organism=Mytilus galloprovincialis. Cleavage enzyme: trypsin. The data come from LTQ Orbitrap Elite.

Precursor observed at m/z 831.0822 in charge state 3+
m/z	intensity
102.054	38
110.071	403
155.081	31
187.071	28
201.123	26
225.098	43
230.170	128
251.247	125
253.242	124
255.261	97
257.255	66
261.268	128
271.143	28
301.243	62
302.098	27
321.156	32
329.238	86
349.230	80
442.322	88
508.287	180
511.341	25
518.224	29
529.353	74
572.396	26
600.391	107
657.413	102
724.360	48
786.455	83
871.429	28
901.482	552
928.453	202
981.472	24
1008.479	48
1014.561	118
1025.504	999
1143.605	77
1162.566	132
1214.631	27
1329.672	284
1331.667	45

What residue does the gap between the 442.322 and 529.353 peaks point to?
The two peaks differ by 87.031; this matches serine (S), residue mass 87.032.

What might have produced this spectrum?
[+229.1629]-VLSAGEDLEADHPGFTDAVYR (confidence 99%)

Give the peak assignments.
508.287,y4
724.360,y6 +TD
871.429,y7 +F
928.453,y8 +G
1025.504,y9 +P
1162.566,y10 +H
329.238,b1 +[+229.1629]-V
442.322,b2 +L
529.353,b3 +S
600.391,b4 +A
657.413,b5 +G
786.455,b6 +E
901.482,b7 +D
1014.561,b8 +L
1143.605,b9 +E
1329.672,b11 +AD
321.156,y2-NH3
1008.479,y9-NH3
511.341,b3-H2O
301.243,a1
572.396,a4
155.081,internal PG
187.071,internal GE
201.123,internal LS
302.098,internal GED
518.224,internal PGFTD
102.054,imm. E
110.071,imm. H
230.170,tag ion

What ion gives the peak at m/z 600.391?
m/z: 600.391 | Ion: b4 | Description: the first 4 residues (VLSA), charge 1+

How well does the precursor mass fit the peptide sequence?
The m/z calculates to 831.0816, so the error is +0.7 ppm.

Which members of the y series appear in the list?
y4, y6, y7, y8, y9 and y10.

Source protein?
phenylalanine 4-monooxygenase (MGAL_10B034355, A0A8B6G0G5), residues 107 to 127.